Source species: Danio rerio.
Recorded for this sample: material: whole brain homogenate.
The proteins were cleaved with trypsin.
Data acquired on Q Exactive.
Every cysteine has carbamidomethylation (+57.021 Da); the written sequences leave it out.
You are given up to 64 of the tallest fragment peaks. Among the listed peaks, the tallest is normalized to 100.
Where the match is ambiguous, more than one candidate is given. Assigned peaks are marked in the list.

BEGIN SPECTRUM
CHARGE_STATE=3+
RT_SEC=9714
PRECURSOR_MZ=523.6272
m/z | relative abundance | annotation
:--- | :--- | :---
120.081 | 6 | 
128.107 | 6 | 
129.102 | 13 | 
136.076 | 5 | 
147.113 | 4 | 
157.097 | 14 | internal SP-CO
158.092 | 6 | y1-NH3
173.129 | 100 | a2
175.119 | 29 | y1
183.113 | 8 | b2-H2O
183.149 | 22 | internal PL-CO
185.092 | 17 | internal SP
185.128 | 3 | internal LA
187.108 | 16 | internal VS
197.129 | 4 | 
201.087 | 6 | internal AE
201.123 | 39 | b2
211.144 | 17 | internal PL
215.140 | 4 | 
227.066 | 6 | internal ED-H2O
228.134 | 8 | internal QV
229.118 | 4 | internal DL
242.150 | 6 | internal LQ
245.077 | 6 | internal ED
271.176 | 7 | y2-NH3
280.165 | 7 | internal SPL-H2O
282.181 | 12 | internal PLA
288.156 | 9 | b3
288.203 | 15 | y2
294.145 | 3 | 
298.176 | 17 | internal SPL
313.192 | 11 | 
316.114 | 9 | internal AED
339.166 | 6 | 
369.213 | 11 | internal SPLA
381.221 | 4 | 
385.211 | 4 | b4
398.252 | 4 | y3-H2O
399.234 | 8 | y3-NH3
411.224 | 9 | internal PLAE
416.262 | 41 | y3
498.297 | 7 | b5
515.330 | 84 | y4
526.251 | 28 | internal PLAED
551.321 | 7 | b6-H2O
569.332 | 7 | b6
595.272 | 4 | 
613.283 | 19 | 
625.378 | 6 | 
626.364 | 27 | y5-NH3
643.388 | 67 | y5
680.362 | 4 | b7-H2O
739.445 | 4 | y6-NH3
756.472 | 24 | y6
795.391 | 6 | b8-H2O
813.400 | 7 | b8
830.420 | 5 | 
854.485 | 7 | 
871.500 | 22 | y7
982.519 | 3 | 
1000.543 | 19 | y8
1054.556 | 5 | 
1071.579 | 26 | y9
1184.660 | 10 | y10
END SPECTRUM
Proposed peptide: TVSPLAEDLQVQIR
Probability correct: 0.99
Formula: C68H117N19O23
Matched intensity: 88%
Cleavages seen: 12 of 13
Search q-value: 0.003
Precursor neutral mass: 1567.860 Da
Cleavage: one end was not made by the enzyme
Stretches of unproven order: T1-V2